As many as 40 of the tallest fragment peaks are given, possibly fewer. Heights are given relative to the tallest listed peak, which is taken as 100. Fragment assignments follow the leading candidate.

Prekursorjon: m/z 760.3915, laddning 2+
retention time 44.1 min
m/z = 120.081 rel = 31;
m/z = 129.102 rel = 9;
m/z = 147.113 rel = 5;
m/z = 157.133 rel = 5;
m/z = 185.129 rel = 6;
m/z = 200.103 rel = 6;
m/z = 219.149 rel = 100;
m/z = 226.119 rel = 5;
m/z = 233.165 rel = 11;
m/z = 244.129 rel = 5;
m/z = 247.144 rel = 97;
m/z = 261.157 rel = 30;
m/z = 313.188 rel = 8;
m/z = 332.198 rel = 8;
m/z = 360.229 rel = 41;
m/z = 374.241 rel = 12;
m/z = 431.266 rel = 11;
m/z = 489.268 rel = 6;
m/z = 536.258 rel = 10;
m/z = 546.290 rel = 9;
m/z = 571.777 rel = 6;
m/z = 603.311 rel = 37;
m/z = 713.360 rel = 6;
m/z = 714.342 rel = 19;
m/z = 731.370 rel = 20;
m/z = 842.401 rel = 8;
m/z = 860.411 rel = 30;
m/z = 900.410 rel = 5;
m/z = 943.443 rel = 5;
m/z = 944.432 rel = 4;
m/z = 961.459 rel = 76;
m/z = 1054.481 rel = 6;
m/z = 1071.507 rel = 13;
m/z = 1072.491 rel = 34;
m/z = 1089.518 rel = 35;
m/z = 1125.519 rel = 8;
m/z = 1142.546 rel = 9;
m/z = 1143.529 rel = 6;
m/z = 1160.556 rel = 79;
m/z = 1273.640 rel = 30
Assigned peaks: a2 219.15, b2 247.14, y11 1160.56, y9 961.46, b3 360.23, y6 603.31, y10 1089.52, y10-NH3 1072.49, imm F 120.08, y12 1273.64, y2 261.16, y8 860.41, y7 731.37, y7-NH3 714.34, y10-H2O 1071.51, y3 374.24, b4 431.27, y10-H2O++ 536.26, y5 546.29, y1-H2O 129.10, y11-H2O 1142.55, y8-H2O 842.40, internal LAQ 313.19, internal FLA 332.20, y4 489.27, y11-NH3 1143.53, internal AQ 200.10, y7-H2O 713.36, internal LA 185.13, y11-H2O++ 571.78, y9-H2O 943.44, internal LA-CO 157.13, y1 147.11, y2-NH3 244.13, y9-NH3 944.43
Putative IDs:
1. VFLAQTEQGGDINK - 0.99
Modified residues: none
Theoretical neutral mass: 1518.7678 Da
Source protein: Rieske domain-containing protein (KIW84_074573, A0A9D4VT61)
Precursor neutral mass: 1518.768 Da
Order not fixed by the main ion series: V1-F2

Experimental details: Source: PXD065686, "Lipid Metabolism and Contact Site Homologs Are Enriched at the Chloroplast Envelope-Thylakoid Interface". Organism: Lathyrus oleraceus. Experimental condition: material: chloroplast membrane fraction; extract: sucrose gradient membrane fraction, in-gel tryptic digest. The sample was digested using trypsin. The instrument in this experiment was Orbitrap Eclipse.